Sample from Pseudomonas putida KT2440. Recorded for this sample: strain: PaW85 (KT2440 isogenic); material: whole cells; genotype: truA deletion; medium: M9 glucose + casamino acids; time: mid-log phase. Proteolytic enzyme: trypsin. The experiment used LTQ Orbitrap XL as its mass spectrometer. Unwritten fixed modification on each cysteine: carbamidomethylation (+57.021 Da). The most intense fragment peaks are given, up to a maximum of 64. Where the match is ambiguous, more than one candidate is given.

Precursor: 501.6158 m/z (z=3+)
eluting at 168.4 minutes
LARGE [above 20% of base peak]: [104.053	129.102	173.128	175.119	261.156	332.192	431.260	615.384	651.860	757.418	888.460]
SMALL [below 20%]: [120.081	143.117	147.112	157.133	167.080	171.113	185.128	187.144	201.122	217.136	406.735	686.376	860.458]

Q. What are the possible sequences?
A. SLSRLEAMLAVANK (0.99)

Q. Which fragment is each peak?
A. 104.053 [imm M], 129.102 [y(1)-H2O], 143.117 [AV-CO internal], 147.112 [y(1)], 157.133 [LA-CO internal], 171.113 [AV internal], 173.128 [a(2)], 185.128 [LA internal], 201.122 [b(2)], 261.156 [y(2)], 332.192 [y(3)], 431.260 [y(4)], 615.384 [y(6)], 651.860 [y(12) 2+], 686.376 [b(6)], 757.418 [b(7)], 860.458 [a(8)], 888.460 [b(8)]

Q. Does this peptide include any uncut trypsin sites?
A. Missed after R4; count 1.